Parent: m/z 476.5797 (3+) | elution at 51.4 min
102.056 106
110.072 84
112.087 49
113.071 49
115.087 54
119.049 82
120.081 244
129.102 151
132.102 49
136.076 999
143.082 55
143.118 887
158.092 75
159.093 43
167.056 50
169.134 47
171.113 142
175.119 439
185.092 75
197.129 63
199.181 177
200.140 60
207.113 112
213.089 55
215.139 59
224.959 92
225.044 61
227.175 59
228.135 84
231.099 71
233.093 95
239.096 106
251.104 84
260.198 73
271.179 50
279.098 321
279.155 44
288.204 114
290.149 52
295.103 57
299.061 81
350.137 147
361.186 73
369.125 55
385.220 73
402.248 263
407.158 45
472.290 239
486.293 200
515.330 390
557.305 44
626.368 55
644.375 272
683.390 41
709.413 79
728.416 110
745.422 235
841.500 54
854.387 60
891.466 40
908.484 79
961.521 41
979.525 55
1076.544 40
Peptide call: GIYDAYTELNLR (confident, 99%)
Modifications: none
Formula: C64H98N16O21
Theoretical neutral mass: 1426.7092 Da
Share of listed intensity explained: 63%
Backbone bonds with an ion: 9 of 11
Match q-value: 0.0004
From protein: Fumarate hydratase class I (OGH68_23660, A0ABY6IAZ1)
Protein positions: 132-143
Neutral mass: 1426.717 Da
Order not fixed by the main ion series: G1-I2, Y3-D4
Fragment annotation:
mz,ion
136.076,imm(Y)
143.118,a2
175.119,y1
515.330,y4
279.098,YD internal
644.375,y5
402.248,y3
745.422,y6
350.137,YDA internal
171.113,b2
288.204,y2
102.056,imm(E)
228.135,LN internal
251.104,YD-CO internal
908.484,y7
158.092,y1-NH3
385.220,y3-NH3
231.099,TE internal
200.140,LN-CO internal
626.368,y5-H2O
979.525,y8
213.089,TE-H2O internal
271.179,y2-NH3
112.087,imm(R-NH3)
961.521,y8-H2O
1076.544,y9-H2O
891.466,y7-NH3

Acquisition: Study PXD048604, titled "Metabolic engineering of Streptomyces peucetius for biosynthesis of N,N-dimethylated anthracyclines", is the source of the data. Species sampled: Streptomyces peucetius subsp. caesius. Protein cleavage by trypsin. Fragment spectra were generated by HCD and measured on Q Exactive HF.